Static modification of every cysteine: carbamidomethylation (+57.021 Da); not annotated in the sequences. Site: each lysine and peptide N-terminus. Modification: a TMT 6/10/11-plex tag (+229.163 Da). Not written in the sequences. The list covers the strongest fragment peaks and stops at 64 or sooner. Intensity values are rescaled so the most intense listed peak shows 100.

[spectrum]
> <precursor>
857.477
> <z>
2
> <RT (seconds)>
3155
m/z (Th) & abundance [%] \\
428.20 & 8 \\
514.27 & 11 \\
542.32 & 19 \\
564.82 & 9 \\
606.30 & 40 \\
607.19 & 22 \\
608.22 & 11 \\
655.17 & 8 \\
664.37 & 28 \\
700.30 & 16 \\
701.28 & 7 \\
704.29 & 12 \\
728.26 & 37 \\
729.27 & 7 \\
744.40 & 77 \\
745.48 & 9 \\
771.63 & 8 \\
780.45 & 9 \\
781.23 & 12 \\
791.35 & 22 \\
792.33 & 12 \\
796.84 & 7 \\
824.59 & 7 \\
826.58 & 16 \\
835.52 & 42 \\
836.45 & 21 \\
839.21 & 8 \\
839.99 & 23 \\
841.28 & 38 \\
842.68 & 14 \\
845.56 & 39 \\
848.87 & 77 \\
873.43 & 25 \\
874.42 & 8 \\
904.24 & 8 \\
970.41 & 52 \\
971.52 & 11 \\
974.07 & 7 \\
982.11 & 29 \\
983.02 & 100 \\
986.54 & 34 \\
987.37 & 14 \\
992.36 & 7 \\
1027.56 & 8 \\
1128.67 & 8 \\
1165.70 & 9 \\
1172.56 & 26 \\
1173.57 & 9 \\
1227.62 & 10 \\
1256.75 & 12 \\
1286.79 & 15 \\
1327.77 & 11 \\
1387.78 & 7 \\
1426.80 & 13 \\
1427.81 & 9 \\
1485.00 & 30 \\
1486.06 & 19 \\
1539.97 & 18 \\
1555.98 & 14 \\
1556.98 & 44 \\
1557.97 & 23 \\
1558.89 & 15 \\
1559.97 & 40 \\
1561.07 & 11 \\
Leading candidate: PTNWIEGTQAVLR [99%]
Elemental formula: C74[13C]4H125N20[15N]O22
Calculated monoisotopic mass: 1712.9413 Da
Bond coverage: 12 of 12
Source protein: Nectin-1 (NECTIN1, Q15223)
Observed mass: 1712.939 Da
Interpreted peaks: {"y7": 744.40, "y8 +E": 873.43, "y9 +I": 986.54, "y10 +W": 1172.56, "y11 +N": 1286.79, "y12 +T": 1387.78, "b2 +PT": 428.20, "b3 +N": 542.32, "b4 +W": 728.26, "b5 +I": 841.28, "b6 +E": 970.41, "b7 +G": 1027.56, "b8 +T": 1128.67, "b9 +Q": 1256.75, "b10 +A": 1327.77, "b11 +V": 1426.80, "b12 +L": 1539.97, "b5-NH3": 824.59, "a3": 514.27, "a4": 700.30, "precursor-H2O^2": 848.87, "b4+i": 729.27, "y7+i": 745.48, "y8+i": 874.42, "b6+i": 971.52, "y9+i": 987.37, "y10+i": 1173.57, "b11+i": 1427.81}

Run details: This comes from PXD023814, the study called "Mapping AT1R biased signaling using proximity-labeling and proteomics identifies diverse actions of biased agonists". Taxon: Homo sapiens. Digest: trypsin. Note that fragmentation was by CID. Fragment masses are of low resolution, good to about 0.5 m/z.